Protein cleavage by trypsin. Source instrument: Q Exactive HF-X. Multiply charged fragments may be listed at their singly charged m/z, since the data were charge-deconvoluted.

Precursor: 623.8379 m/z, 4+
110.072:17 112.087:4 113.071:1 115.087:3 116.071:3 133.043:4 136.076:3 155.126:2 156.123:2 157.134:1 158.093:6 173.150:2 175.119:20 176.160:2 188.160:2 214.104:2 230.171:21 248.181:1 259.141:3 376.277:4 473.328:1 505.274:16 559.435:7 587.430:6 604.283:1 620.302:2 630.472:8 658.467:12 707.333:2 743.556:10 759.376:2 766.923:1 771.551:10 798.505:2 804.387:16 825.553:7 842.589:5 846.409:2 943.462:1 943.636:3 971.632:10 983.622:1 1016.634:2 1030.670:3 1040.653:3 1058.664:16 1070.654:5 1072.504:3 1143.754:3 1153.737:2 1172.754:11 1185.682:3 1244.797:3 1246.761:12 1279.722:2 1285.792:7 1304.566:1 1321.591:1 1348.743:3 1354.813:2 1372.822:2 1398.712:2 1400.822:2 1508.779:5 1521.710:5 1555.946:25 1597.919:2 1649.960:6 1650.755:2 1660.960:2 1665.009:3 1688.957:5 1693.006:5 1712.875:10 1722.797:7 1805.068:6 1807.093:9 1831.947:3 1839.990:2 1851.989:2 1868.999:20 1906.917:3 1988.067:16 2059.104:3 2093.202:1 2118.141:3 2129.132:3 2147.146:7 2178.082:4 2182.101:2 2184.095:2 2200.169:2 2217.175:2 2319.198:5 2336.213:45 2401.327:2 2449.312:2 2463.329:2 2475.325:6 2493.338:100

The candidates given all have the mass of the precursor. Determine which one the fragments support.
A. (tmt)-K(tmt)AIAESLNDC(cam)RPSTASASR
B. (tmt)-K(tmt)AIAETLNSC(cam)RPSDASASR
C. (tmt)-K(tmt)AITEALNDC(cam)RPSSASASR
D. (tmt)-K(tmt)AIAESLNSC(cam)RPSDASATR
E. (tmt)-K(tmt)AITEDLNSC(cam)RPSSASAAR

Best fit: D
The counts of b and y ions that match are 13 for A, 8 for B, 4 for C, 21 for D and 4 for E.

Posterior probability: 0.99
Identified fragments:
- 230.171: tag ion
- 175.119: y1
- 1058.664: b6
- 505.274: y5
- 804.387: y8
- 1988.067: b14
- 658.467: b2
- 743.556: a3
- 971.632: b5
- 771.551: b3
- 630.472: a2
- 1285.792: b8
- 559.435: a1
- 587.430: b1
- 158.093: y1-NH3
- 842.589: b4
- 1521.710: y14
- 1688.957: b11
- 112.087: imm(R-NH3)
- 133.043: imm(C(cam))
- 259.141: y2-NH3
- 1040.653: b6-H2O
- 2059.104: b15
- 943.636: a5
- 1030.670: a6
- 1660.960: a11
- 1372.822: b9
- 707.333: y7
- 2217.175: b17
- 1153.737: b7-H2O
- 1354.813: b9-H2O
- 620.302: y6
- 1650.755: y15
- 1304.566: y12-NH3
- 1321.591: y12
- 943.462: y9-NH3
- 604.283: y11++